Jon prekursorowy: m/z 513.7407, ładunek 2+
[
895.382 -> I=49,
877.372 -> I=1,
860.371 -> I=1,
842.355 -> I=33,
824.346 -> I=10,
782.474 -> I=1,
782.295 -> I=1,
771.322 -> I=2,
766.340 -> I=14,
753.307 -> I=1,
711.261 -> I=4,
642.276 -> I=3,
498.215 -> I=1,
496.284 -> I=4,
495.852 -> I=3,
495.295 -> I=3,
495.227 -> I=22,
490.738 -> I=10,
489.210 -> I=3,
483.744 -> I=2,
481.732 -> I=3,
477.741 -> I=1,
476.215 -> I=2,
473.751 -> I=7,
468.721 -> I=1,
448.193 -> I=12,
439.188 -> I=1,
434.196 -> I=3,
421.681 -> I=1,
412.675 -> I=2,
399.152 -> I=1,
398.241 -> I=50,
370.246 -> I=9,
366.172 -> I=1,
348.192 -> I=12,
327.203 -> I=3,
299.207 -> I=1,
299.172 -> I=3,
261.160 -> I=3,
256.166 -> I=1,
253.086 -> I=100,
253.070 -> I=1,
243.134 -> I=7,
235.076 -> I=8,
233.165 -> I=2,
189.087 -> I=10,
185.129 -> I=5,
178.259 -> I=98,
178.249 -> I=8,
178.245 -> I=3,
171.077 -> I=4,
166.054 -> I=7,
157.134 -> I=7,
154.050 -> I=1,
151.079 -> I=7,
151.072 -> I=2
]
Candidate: ALAEHEDEL (confident)
Modified residues: none; Molecular formula: C43H67N11O18; Monoisotopic mass: 1025.4666 Da; Cleavages seen: 5 of 8; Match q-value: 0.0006; Protein's organism: Homo sapiens; Residues the ladder does not order: A1-L2, H5-D7
Matched peaks: 642.276 = y5 | 771.322 = y6 +E | 842.355 = y7 +A | 421.681 = y7++ | 185.129 = b2 +AL | 256.166 = b3 +A | 766.340 = b7 | 895.382 = b8 +E | 448.193 = b8++ | 243.134 = y2-H2O | 753.307 = y6-H2O | 824.346 = y7-H2O | 412.675 = y7-H2O++ | 877.372 = b8-H2O | 439.188 = b8-H2O++ | 157.134 = a2

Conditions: The sample was sourced from Homo sapiens. Sample details: material: brain tumor tissue; clinical group: medulloblastoma; extract: HLA class I immunoprecipitation (W6/32). The peptides under study were measured in the absence of a protease digestion step. Which instrument and fragmentation? Orbitrap Fusion Lumos and CID.